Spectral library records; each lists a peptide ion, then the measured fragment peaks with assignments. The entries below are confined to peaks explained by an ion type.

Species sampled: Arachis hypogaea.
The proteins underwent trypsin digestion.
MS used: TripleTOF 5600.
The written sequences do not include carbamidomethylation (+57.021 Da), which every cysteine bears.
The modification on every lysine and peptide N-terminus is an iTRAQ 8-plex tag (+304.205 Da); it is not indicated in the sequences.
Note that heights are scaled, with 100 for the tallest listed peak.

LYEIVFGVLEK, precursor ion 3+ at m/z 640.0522
136.07: 23 "Y immonium" | 304.17: 10 "int. VFG" | 305.21: 28 "cleaved tag" | 390.30: 13 "a1" | 418.29: 67 "b1" | 451.31: 95 "y1" | 553.36: 9 "a2" | 562.34: 7 "y2-H2O"
682.41: 14 "a3" | 693.44: 26 "y3" | 710.40: 100 "b3" | 823.49: 40 "b4" | 922.57: 18 "b5" | 996.61: 7 "y6" | 1126.64: 6 "b7"
Conf.: 0.99